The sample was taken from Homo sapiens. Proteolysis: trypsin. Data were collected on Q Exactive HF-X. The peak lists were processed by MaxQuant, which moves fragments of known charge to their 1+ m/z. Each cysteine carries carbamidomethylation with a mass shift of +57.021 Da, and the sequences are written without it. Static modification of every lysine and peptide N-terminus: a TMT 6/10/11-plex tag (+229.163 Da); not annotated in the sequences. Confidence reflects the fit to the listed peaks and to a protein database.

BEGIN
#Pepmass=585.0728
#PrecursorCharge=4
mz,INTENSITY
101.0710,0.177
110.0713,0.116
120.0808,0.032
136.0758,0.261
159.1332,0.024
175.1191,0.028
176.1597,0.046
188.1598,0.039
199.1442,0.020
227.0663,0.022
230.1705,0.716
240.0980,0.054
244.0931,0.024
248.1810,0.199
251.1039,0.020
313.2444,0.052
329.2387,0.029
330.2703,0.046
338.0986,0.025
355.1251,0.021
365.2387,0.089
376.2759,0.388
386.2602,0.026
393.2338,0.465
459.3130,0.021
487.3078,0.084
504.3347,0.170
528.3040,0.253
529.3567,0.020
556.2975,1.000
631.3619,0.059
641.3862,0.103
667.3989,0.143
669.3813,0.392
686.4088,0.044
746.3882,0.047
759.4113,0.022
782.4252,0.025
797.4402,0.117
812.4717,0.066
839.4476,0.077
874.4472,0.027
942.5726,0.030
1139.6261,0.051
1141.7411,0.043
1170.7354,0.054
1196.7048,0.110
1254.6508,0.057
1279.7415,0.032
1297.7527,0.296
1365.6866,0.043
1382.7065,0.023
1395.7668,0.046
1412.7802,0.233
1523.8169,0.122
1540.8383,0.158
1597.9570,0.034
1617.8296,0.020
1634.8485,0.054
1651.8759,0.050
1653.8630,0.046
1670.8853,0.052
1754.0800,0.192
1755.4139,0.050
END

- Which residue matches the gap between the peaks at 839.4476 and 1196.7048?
  Difference 357.2572, in line with lysine (K) with a TMT 6/10/11-plex tag (residue mass 357.2579).

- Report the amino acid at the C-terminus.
  Lysine [K].

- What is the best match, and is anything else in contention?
  1) YYIQQDTKGDYQK [0.99]

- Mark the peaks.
  556.2975 b2+, 230.1705 intact tag, 393.2338 b1+, 669.3813 b3+, 376.2759 y1+, 1297.7527 y7+, 136.0758 imm(Y), 528.3040 a2+, 1412.7802 y8+, 101.0710 imm(Q), 504.3347 y2+, 1540.8383 y9+, 667.3989 y3+, 1523.8169 y9-NH3+, 797.4402 b4+, 1196.7048 y6+, 641.3862 a3+, 365.2387 a1+, 487.3078 y2-NH3+, 839.4476 y5+, 631.3619 int(DTKG), 1670.8853 b10+, 1651.8759 y10-NH3+, 1653.8630 b10-NH3+, 1279.7415 y7-H2O+, 782.4252 y4+, 244.0931 int(QD), 459.3130 int(TK)

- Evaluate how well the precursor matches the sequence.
  Expected m/z 585.0728; deviation 0.0 ppm.

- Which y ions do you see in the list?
  y1, y2, y3, y4, y5, y6, y7, y8 and y9.

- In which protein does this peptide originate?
  Annexin A2 (ANXA2, P07355), residues 317 to 329; the same sequence is also encoded elsewhere (other genes: 1).